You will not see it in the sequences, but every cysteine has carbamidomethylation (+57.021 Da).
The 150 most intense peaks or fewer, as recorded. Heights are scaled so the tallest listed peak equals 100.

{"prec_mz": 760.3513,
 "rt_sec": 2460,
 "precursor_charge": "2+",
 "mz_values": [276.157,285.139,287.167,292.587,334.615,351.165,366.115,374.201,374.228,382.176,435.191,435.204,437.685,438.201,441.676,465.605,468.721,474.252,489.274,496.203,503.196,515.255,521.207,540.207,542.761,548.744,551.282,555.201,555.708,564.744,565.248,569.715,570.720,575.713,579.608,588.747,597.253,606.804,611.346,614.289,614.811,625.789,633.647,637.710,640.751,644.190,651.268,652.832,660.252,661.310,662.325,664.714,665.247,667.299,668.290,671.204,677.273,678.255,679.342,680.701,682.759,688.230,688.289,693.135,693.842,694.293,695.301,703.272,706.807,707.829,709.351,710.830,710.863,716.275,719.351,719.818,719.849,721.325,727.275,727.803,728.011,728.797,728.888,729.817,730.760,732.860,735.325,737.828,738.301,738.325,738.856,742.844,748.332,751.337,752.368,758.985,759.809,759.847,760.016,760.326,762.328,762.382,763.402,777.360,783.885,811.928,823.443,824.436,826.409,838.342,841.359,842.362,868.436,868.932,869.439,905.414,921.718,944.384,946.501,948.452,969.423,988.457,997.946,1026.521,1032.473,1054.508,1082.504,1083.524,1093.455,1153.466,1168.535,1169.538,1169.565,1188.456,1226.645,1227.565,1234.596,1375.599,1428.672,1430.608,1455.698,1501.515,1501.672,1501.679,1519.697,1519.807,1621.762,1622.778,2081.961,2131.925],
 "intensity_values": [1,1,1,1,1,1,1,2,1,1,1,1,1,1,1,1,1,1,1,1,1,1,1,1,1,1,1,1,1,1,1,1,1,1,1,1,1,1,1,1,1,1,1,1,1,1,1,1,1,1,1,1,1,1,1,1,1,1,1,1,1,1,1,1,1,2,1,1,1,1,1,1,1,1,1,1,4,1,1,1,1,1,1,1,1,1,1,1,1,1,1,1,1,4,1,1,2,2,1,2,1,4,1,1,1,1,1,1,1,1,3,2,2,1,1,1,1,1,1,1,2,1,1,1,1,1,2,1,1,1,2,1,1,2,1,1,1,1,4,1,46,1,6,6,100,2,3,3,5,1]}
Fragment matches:
351.165 → y3 +GM[Oxidation]K
438.201 → y4 +S
551.282 → y5 +L
679.342 → y6 +Q
826.409 → y7 +F
435.191 → b3 +RYD
694.293 → b5 +CV
841.359 → b6 +F
969.423 → b7 +Q
1082.504 → b8 +L
287.167 → y3-CH4SO
374.201 → y4-CH4SO
662.325 → y6-NH3
677.273 → b5-NH3
1054.508 → a8
751.337 → precursor-H2O 2+
1519.697 → precursor
695.301 → b5 13C
842.362 → b6 13C
Plausible peptides:
  RYDCVFQLSGM[Oxidation]K - 0.90
Calculated mass: 1518.6959 Da
Precursor error: -5.2 ppm
Matched intensity: 43%
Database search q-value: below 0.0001

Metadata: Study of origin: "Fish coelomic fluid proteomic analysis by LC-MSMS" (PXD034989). Protease used: trypsin. Mass spectrometer used: timsTOF Pro.